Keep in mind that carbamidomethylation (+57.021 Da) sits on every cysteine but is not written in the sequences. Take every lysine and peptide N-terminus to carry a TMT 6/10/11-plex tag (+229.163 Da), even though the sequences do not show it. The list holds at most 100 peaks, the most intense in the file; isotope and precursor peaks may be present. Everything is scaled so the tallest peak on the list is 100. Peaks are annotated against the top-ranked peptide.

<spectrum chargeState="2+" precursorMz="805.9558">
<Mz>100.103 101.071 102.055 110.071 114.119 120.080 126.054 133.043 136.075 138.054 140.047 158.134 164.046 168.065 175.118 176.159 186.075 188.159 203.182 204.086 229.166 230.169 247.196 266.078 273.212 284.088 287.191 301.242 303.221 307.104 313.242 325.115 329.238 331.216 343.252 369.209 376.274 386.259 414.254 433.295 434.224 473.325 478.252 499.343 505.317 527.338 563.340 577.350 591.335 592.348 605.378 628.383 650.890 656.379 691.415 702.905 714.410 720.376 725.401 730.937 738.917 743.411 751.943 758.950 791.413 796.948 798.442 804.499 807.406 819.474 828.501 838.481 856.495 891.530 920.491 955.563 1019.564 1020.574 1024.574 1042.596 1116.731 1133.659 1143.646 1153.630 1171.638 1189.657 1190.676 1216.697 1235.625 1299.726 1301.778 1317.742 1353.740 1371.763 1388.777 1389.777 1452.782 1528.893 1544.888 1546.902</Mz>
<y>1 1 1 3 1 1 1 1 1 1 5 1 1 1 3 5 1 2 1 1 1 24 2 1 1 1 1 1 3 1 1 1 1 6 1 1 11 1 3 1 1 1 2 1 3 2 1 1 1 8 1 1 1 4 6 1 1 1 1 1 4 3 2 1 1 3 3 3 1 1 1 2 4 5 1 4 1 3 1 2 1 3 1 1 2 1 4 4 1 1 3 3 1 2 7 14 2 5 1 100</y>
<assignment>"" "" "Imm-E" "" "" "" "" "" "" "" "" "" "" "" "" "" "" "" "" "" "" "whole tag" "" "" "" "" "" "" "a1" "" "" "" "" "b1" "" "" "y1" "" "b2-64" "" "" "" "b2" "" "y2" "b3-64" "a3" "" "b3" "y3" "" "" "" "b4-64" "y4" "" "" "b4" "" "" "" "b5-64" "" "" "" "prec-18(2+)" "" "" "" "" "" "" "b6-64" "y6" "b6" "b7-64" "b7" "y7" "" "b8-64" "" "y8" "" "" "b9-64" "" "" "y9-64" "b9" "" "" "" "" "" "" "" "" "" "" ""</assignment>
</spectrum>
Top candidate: TM(+15.99)LESIVSEK
How sure: near certain
Modified residues: oxidation on M2; Elemental formula: C64[13C]8H125N13[15N]2O23S; Error: -2.0 ppm; Matched intensity: 34%; Source protein: CYRIA/CYRIB Rac1 binding domain-containing protein (NEMVEDRAFT_v1g242616, A7S3J0); Protein positions: 718-727; Measured neutral mass: 1609.897 Da; Stretches of unproven order: S5-I6

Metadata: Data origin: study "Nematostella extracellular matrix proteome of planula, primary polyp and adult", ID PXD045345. The sample was prepared from Nematostella vectensis. The sample: material: decellularized mesoglea (extracellular matrix). The peptides result from digestion with trypsin. MS instrument: Q Exactive.